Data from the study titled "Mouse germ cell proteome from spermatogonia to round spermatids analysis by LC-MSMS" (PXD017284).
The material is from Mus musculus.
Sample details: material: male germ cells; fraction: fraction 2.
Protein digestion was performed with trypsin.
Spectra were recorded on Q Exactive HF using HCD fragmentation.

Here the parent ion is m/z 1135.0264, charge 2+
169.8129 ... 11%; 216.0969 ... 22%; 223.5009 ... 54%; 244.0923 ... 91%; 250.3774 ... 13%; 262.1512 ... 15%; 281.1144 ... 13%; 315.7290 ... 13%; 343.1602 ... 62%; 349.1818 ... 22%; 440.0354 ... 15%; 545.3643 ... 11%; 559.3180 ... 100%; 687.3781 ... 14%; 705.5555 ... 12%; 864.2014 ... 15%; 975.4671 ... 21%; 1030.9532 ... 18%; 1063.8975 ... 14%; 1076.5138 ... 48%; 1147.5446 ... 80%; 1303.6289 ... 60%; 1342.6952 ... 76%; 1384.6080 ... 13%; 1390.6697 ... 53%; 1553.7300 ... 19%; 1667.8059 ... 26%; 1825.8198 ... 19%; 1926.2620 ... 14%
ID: NEVTGTNYSGVATC(cam)QQPLSSR, high
Chemical formula: C92H149N29O36S
Intensity explained: 66%
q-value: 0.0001
Organism: Mus musculus
Peak assignments: 262.1512 (y(2)), 349.1818 (y(3)), 559.3180 (y(5)), 687.3781 (y(6)), 975.4671 (y(8)), 1076.5138 (y(9)), 1147.5446 (y(10)), 1303.6289 (y(12)), 1390.6697 (y(13)), 1553.7300 (y(14)), 1825.8198 (y(17)), 244.0923 (b(2)), 343.1602 (b(3)), 216.0969 (a(2))